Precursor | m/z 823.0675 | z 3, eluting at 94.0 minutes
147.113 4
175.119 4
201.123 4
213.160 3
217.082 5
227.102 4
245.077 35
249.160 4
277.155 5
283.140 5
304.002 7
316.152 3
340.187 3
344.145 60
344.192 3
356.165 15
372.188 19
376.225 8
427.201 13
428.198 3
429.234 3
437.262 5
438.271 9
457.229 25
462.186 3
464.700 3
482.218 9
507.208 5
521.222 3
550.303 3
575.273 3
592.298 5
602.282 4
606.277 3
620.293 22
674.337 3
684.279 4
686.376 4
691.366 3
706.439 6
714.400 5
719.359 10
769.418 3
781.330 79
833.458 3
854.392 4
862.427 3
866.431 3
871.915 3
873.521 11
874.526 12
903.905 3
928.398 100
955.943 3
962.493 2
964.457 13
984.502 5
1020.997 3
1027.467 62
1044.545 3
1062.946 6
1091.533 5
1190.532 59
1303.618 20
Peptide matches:
1. (-17.03)-QMIAIADENQNHYLEPEEVLK (probable, 90%)
PTMs: cyclisation to pyroglutamate on the N-terminus
Molecular formula: C108H167N27O37S
Monoisotopic mass: 2466.1737 Da
Mass error: +2.8 ppm
Explained intensity: 8%
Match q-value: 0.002
From protein: 45 kDa calcium-binding protein (SDF4, Q3ZBZ1)
Peak identities: y1+ at 147.113, y6+ at 714.400, y16++ at 964.457, y17++ at 1020.997, b3+ at 356.165, b4+ at 427.201, y14-H2O++ at 862.427, y16-NH3++ at 955.943

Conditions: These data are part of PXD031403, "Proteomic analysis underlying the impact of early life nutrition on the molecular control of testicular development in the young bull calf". Sample source (organism): Bos taurus. The sample: material: testes parenchyma. Digest: trypsin. Instrument: Q Exactive (fragmentation by HCD).